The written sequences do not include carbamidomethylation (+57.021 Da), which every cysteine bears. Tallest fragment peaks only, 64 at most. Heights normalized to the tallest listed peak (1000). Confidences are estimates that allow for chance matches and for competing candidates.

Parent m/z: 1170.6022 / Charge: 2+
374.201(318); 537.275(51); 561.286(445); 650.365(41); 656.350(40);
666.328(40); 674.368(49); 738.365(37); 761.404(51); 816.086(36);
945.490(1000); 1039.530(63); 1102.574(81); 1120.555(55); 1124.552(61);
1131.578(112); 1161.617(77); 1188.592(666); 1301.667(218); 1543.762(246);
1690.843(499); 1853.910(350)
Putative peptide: M[Oxidation]LLLYFNQIGWPSSLPTSEK 99%
Modifications: oxidation on M1; Theoretical neutral mass: 2339.1872 Da; Share of listed intensity explained: 82%; Cleavages seen: 10 of 19; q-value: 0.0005
Peak labels:
y5: 561.286
b5: 650.365
y6: 674.368
y7: 761.404
y9: 945.490
b8: 1039.530
y10: 1131.578
y11: 1188.592
y12: 1301.667
y14: 1543.762
y15: 1690.843
y16: 1853.910

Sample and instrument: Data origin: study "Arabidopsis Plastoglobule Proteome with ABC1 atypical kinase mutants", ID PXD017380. The sample was prepared from Arabidopsis thaliana. Experimental condition: strain: Col-0; time: 2.5 weeks growth; medium: soil, 16 hour photoperiod. Proteins were subjected to digestion with trypsin. Recorded on Q Exactive.